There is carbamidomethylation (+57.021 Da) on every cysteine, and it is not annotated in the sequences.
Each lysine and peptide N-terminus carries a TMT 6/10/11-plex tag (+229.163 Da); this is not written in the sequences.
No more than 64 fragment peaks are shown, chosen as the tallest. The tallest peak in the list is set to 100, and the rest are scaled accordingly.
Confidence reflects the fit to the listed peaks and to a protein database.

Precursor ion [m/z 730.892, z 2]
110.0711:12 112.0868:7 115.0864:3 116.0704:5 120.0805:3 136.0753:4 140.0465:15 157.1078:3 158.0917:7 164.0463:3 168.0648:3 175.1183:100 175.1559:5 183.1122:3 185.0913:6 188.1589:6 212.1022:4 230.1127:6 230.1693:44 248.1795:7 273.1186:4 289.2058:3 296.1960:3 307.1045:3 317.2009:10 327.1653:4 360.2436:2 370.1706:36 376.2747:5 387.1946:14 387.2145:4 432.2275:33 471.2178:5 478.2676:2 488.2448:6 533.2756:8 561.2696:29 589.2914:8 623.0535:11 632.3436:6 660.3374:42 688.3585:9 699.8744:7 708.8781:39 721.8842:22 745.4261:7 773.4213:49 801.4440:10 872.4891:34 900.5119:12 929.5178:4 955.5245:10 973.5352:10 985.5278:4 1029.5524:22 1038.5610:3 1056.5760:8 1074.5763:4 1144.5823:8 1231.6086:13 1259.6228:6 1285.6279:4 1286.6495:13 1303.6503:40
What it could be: {"SDEVLVTTPDR": 0.99}
Calculated monoisotopic mass: 1459.7721 Da
Explained intensity: 70%
From protein: Group XV phospholipase A2 (NEMVEDRAFT_v1g192479, A7SQQ2)
Species: Nematostella vectensis
Neutral mass: 1459.769 Da
Peak annotations:
110.0711 12 ?
112.0868 7 imm. R-17
115.0864 3 ?
116.0704 5 ?
120.0805 3 ?
136.0753 4 ?
140.0465 15 ?
157.1078 3 y1-18
158.0917 7 y1-17
164.0463 3 ?
168.0648 3 ?
175.1183 100 y1
175.1559 5 ?
183.1122 3 ?
185.0913 6 ?
188.1589 6 ?
212.1022 4 ?
230.1127 6 ?
230.1693 44 tag ion
248.1795 7 ?
273.1186 4 y2-17
289.2058 3 a1
296.1960 3 ?
307.1045 3 ?
317.2009 10 b1
327.1653 4 ?
360.2436 2 ?
370.1706 36 y3-17
376.2747 5 ?
387.1946 14 y3
387.2145 4 ?
432.2275 33 b2
471.2178 5 y4-17
478.2676 2 ?
488.2448 6 y4
533.2756 8 a3
561.2696 29 b3
589.2914 8 y5
623.0535 11 ?
632.3436 6 a4
660.3374 42 b4
688.3585 9 y6
699.8744 7 ?
708.8781 39 ?
721.8842 22 p-18^2
745.4261 7 a5
773.4213 49 b5
801.4440 10 y7
872.4891 34 b6
900.5119 12 y8
929.5178 4 ?
955.5245 10 b7-18
973.5352 10 b7
985.5278 4 ?
1029.5524 22 y9
1038.5610 3 ?
1056.5760 8 b8-18
1074.5763 4 b8
1144.5823 8 y10
1231.6086 13 ?
1259.6228 6 ?
1285.6279 4 ?
1286.6495 13 ?
1303.6503 40 ?

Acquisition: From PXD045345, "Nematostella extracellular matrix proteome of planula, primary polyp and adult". Organism: Nematostella vectensis. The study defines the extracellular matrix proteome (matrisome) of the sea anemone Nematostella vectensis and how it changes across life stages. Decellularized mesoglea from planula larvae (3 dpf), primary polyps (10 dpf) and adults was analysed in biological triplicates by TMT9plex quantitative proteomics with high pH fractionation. The sample: material: decellularized mesoglea (extracellular matrix). The digestion used trypsin. The instrument was Q Exactive.